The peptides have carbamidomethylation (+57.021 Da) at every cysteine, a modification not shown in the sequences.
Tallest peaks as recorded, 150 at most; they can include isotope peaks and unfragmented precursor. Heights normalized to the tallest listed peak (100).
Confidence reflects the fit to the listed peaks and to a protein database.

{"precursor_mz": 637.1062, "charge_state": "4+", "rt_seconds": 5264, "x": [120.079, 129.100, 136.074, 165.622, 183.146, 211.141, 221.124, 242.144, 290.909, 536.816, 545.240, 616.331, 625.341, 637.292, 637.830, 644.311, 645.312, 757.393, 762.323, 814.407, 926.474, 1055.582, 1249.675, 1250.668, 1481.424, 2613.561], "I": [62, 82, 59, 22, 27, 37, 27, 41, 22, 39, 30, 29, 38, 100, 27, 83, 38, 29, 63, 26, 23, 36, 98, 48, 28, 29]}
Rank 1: CRDLVLGQGALIPLLSQLNEHAK
Certainty: 60%
Neutral mass: 2544.396 Da
Fragment ions: 1249.675 y11, 625.341 y11++, 545.240 b4, 644.311 b5 +V, 757.393 b6 +L, 814.407 b7 +G, 129.100 y1-H2O, 616.331 y11-H2O++, 645.312 b5 iso1, 1250.668 y11 iso1

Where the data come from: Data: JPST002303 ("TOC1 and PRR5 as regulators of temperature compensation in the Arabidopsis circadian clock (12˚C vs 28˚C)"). The sample analysed here came from Arabidopsis thaliana. The peptides come from proteins digested with trypsin. MS2 spectra: HCD, acquired on Orbitrap Exploris 480.